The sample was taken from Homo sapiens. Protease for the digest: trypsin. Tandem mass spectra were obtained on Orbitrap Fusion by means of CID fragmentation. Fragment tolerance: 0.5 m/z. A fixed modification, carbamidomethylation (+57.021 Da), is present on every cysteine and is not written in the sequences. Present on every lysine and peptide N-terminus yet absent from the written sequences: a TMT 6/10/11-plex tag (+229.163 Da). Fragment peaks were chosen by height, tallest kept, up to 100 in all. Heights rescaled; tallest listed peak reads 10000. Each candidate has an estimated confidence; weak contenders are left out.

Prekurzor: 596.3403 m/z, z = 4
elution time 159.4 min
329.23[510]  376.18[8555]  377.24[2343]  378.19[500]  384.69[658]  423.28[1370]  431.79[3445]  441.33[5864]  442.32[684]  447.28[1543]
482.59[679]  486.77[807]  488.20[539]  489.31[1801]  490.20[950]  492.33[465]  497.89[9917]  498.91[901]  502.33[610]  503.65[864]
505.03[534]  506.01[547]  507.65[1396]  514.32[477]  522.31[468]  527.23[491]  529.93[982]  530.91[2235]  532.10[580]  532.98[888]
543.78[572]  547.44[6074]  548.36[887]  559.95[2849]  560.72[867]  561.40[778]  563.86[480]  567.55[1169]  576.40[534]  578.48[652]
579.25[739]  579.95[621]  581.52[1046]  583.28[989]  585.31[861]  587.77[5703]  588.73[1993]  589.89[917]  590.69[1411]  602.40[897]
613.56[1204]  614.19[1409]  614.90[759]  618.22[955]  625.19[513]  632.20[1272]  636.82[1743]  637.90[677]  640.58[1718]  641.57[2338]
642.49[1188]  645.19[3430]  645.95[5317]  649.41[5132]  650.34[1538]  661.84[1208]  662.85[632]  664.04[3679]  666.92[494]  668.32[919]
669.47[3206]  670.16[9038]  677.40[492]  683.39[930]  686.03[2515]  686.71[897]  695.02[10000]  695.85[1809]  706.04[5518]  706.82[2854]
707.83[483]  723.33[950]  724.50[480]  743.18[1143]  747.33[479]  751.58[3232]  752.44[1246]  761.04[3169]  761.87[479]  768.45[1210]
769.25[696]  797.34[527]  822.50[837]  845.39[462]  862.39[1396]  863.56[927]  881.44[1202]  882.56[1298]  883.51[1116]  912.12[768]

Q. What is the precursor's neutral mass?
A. Applying (m/z − 1.00728) × 4 yields 2381.332 Da.

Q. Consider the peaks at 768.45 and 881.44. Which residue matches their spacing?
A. It works out to 112.99, which fits leucine or isoleucine (L/I) (residue mass 113.08).

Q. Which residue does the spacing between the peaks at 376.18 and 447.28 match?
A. Observed difference: 71.10. Matching residue: alanine (A). Residue mass: 71.04.

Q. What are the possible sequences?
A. VPSPSALLVDNPTPFGNAK (confidence 0.99)

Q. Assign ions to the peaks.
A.
y1	376.18
y2	447.28
y3	561.40
y4	618.22
y6	862.39
y6++	431.79
y9++	587.77
y10++	645.19
y11++	695.02
y12++	751.58
b1	329.23
b6	768.45
b7	881.44
b9++	547.44
b11++	661.84
b13++	761.04
y1 isotope	377.24
b6 isotope	769.25

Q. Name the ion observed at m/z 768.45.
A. At m/z 768.45 the ion is b6, which denotes the first 6 residues (VPSPSA), charge 1+.

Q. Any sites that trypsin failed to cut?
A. No.

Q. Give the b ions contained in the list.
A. b1, b6, b7, b9, b11 and b13.